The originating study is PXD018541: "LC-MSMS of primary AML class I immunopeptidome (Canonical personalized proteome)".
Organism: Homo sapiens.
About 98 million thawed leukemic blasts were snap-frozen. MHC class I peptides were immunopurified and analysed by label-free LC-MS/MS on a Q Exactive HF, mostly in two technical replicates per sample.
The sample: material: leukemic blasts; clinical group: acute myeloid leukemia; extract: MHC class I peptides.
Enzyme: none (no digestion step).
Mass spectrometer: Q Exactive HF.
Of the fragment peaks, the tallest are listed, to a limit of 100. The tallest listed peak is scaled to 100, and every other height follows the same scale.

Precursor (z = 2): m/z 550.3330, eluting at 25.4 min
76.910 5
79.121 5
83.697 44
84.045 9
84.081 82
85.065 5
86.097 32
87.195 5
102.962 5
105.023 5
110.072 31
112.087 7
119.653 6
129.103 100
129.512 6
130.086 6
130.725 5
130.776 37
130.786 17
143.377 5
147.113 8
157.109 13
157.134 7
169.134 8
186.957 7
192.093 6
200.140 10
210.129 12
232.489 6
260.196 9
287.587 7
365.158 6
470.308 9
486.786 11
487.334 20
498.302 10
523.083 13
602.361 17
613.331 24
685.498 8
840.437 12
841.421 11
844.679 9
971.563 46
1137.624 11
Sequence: RVLEDRALK
Confidence in the match: very strong
Other contenders: n/a
Mods: none
Molecular formula: C47H86N16O14
Theoretical neutral mass: 1098.6509 Da
Error: +0.5 ppm
Matched intensity: 47%
Bonds covered: 4 of 8
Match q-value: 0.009
Precursor neutral mass: 1098.651 Da
Annotation: 147.113 [y1]; 260.196 [y2]; 487.334 [y4]; 602.361 [y5]; 498.302 [b4]; 613.331 [b5]; 129.103 [y1-H2O]; 130.086 [y1-NH3]; 470.308 [y4-NH3]; 84.045 [imm E-H2O]; 84.081 [imm K-NH3]; 86.097 [imm L/I]; 112.087 [imm R-NH3]